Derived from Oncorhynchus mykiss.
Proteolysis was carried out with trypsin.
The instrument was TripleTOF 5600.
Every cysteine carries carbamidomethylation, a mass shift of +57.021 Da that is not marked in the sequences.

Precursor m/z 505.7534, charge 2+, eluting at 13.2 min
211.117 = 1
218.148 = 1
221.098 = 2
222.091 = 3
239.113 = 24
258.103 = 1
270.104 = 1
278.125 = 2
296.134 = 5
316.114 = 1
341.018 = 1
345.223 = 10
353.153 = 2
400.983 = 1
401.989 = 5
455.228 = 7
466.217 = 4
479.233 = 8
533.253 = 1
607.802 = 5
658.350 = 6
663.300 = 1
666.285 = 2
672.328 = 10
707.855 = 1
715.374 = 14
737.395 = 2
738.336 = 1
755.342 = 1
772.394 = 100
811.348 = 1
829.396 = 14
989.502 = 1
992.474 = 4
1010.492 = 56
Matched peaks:
a2 211.117
b2 239.113
b3-18 278.125
b3 296.134
y3 345.223
b4 353.153
y9(2+) 455.228
y6 658.350
b7 666.285
y7 715.374
y8 772.394
p 1010.492
Peptide: THGGPTDAVR (prob. 99%)
Modified residues: none
Theoretical neutral mass: 1009.4941 Da
Precursor error: -1.8 ppm
Explained intensity: 76%
Bond coverage: 5 of 9
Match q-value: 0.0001
Precursor neutral mass: 1009.492 Da
Residues whose order the peaks leave open: P5-D7, A8-R10